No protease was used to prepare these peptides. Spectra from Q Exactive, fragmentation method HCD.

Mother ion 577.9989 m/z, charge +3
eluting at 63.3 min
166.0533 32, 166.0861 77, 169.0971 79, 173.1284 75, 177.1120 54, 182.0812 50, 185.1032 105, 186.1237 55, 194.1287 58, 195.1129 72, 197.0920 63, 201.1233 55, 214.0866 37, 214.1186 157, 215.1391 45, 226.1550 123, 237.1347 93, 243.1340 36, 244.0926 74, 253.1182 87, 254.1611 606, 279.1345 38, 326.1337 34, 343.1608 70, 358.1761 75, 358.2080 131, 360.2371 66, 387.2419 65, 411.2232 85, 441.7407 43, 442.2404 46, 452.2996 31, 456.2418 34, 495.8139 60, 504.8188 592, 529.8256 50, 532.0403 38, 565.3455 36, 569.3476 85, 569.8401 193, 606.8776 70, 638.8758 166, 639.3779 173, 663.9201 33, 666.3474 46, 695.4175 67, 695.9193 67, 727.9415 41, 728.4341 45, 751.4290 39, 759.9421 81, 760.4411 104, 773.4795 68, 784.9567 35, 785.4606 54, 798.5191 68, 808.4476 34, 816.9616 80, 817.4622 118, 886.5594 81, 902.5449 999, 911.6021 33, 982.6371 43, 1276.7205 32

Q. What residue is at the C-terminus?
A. That is asparagine (N).

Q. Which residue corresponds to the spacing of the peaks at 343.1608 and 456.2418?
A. A difference of 113.0810 is observed; it matches leucine or isoleucine (L/I), residue mass 113.0841.

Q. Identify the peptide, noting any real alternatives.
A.
  VNEIFM(ox)AIAKKLPKN (firm, 99%)

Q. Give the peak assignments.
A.
  186.1237 a2
  197.0920 b2-NH3
  214.1186 b2
  326.1337 b3-NH3
  343.1608 b3
  358.2080 y3
  456.2418 b4
  565.3455 y10^2
  606.8776 y11-CH4SO^2
  638.8758 y11^2
  639.3779 y11^2 13C
  695.4175 y12^2
  695.9193 y12^2 13C
  727.9415 y13-CH4SO^2
  751.4290 y13-NH3^2
  759.9421 y13^2
  760.4411 y13^2 13C
  784.9567 y14-CH4SO^2
  785.4606 y14-CH4SO^2 13C
  798.5191 y7
  808.4476 y14-NH3^2
  816.9616 y14^2
  817.4622 y14^2 13C
  911.6021 y8
  982.6371 y9

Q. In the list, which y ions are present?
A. y3, y7, y8, y9, y10, y11, y12, y13 and y14.

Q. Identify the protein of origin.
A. Ras-related protein Rab-5A (RAB5A, P20339), residues 170 to 184; number of other genes with the same peptide: 1.